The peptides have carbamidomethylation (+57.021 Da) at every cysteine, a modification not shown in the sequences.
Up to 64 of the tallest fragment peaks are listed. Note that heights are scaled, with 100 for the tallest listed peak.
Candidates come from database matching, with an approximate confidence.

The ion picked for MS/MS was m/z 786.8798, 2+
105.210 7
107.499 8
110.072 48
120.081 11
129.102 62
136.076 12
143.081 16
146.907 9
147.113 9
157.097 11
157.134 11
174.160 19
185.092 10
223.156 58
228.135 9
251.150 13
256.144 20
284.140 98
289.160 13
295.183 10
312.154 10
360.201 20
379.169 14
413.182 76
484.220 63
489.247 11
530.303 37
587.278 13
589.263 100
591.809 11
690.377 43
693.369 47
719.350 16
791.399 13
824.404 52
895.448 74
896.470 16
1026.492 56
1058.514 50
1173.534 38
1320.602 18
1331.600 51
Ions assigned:
289.16,y2 +NR
360.20,y3 +A
530.30,y5 +AV
693.37,y6 +Y
824.40,y7 +M
895.45,y8 +A
1058.51,y9 +Y
1173.53,y10 +D
587.28,y10^2
1331.60,y12 +GT
143.08,b2 +AA
228.14,AVG internal
136.08,imm Y
Candidate sequences:
#1 AAVGTDYAMYAVANR (0.99)
Formula: C68H105N19O22S
Mass error: +3.1 ppm
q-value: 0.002
Neutral mass: 1571.745 Da
Order not shown by the fragments: G4-T5, A11-V12, N14-R15

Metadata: Digestion protease: trypsin. Data were collected on Q Exactive.